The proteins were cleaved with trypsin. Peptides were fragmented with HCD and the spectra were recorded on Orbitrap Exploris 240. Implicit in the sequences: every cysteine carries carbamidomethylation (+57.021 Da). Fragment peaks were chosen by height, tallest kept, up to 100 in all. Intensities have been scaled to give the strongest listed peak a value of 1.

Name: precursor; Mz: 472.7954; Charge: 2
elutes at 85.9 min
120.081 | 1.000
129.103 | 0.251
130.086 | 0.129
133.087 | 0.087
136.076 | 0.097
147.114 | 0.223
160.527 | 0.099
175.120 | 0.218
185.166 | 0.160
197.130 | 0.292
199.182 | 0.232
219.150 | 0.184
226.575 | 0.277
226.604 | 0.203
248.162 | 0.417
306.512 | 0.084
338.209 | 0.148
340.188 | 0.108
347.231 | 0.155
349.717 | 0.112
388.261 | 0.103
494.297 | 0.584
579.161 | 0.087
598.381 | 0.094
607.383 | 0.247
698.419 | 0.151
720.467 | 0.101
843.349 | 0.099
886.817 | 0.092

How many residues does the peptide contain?
Its length is 8 residues.

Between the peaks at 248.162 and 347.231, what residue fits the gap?
The spacing of 99.069 matches valine (V), whose residue mass is 99.068.

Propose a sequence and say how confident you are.
(pyro)-QLLLFVTK - firm, 99%

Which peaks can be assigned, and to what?
immonium F: 120.081
y1-H2O: 129.103
y1-NH3: 130.086
y1: 147.114
a2: 197.130
y2: 248.162
b3: 338.209
y3: 347.231
y4: 494.297
y5: 607.383
y6: 720.467

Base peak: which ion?
The ion immonium F gives the peak at m/z 120.081; it corresponds to the immonium ion of phenylalanine.